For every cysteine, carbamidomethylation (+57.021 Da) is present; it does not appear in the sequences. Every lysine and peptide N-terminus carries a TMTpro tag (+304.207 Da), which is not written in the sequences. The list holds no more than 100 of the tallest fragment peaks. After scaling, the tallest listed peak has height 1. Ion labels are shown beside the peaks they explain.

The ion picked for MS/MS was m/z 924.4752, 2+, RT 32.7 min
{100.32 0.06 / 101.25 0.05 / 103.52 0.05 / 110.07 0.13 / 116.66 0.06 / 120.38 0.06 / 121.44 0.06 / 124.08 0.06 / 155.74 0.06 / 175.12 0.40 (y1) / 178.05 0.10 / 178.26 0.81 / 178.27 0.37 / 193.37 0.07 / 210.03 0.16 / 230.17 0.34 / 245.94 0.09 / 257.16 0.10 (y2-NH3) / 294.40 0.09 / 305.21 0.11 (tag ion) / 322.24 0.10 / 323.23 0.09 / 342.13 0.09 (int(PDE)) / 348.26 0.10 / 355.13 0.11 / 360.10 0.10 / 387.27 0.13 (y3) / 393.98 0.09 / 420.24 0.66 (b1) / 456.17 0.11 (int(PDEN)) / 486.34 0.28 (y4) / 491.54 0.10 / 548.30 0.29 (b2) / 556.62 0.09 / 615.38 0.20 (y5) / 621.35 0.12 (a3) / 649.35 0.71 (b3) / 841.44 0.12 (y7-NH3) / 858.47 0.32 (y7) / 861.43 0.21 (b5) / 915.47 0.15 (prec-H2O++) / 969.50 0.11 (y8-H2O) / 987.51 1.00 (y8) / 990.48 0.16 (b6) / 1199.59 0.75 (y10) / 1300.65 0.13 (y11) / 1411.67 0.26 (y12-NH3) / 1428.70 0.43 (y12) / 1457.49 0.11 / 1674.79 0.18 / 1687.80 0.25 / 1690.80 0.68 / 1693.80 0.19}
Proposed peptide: DQTPDENEEVIVR
Chance of being right: 0.99
Alternatives: none
Mods: only the fixed ones | Elemental formula: C71[13C]7H127N19[15N]2O30 | Precursor mass error: +6.8 ppm | Matched intensity: 59% | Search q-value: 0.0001 | Protein match: Insulin-like growth factor 2 mRNA-binding protein 2 (Igf2bp2, Q5SF07) | Measured neutral mass: 1846.936 Da | Order not shown by the fragments: P4-D5, N7-E8, I11-V12

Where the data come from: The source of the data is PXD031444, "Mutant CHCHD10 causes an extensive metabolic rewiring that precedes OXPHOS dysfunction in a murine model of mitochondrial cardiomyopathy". Organism: Mus musculus. Heart tissue was minced, homogenized and lysed in 9 M urea, 50 mM Tris pH 8 with phosphatase and protease inhibitors. LC-MS/MS was run on an Orbitrap Fusion Lumos. Sample details: material: heart. Peptides were generated by digestion with trypsin. Data were collected with HCD fragmentation on Orbitrap Fusion Lumos.